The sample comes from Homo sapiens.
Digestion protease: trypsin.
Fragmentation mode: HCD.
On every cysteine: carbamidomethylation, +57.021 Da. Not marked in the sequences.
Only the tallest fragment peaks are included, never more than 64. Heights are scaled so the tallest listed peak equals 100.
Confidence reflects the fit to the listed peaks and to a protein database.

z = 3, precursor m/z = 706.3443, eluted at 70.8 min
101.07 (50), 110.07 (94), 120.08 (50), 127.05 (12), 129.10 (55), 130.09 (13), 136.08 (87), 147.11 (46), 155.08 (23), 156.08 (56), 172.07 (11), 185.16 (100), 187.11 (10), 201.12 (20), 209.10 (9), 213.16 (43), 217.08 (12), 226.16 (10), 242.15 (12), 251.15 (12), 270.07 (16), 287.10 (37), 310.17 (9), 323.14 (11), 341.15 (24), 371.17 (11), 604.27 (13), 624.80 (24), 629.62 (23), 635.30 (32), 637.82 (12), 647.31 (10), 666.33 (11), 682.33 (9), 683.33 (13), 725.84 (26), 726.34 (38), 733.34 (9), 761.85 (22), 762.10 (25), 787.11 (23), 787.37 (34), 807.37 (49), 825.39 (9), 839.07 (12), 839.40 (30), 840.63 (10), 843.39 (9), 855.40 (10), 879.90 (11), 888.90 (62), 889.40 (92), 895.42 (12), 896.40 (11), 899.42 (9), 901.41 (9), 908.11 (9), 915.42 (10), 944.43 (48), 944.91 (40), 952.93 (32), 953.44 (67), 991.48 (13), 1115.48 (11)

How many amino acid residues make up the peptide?
Residue count: 17.

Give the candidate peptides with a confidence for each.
{"VLQYYSAATEHDRSWYK": 0.99}

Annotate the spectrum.
Imm-Q at 101.07; Imm-H at 110.07; y1-H2O at 129.10; y1-NH3 at 130.09; Imm-Y at 136.08; y1 at 147.11; a2 at 185.16; b2 at 213.16; y2 at 310.17; y11++ at 682.33; y12++ at 725.84; y12++ M+1 at 726.34; y13++ at 807.37; y14-H2O++ at 879.90; y14++ at 888.90; y14++ M+1 at 889.40; b15-H2O++ at 895.42; y15-NH3++ at 944.43; y15++ at 952.93; y15++ M+1 at 953.44; y7 at 991.48

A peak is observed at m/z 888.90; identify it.
The ion at m/z 888.90 is y14++, corresponding to the last 14 residues (YYSAATEHDRSWYK), charge 2+.

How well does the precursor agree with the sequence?
The theoretical value, m/z 706.3411, yields a relative error of +4.6 ppm.

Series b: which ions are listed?
b2.